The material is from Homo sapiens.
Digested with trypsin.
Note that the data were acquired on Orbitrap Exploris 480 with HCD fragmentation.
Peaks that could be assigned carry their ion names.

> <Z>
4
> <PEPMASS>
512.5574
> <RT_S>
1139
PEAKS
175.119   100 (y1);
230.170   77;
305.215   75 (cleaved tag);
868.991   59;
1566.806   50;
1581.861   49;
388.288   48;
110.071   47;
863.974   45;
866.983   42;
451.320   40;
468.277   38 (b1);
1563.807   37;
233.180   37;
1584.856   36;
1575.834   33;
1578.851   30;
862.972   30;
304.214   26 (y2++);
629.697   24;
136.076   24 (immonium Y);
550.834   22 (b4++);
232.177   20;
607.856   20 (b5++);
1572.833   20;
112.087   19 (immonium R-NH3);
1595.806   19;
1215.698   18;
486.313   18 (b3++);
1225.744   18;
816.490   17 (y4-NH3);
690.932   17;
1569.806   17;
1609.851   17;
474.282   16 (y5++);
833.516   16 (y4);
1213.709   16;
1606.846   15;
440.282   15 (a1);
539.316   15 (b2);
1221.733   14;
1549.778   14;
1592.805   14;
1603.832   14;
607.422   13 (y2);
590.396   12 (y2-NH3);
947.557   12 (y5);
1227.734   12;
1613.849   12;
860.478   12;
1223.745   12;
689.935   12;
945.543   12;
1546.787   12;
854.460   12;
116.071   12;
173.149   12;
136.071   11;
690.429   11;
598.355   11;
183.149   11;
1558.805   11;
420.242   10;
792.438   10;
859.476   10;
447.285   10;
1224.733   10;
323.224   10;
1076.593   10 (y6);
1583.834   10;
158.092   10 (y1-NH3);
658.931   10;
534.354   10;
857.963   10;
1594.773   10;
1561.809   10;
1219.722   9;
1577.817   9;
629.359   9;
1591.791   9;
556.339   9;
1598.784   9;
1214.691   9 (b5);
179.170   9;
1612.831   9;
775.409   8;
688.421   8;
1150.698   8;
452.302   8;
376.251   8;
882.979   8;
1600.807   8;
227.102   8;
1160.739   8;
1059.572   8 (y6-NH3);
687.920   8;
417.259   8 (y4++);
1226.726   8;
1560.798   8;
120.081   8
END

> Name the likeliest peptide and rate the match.
(+304.21)-YAK(+304.21)ENPEK(+304.21)R, 99%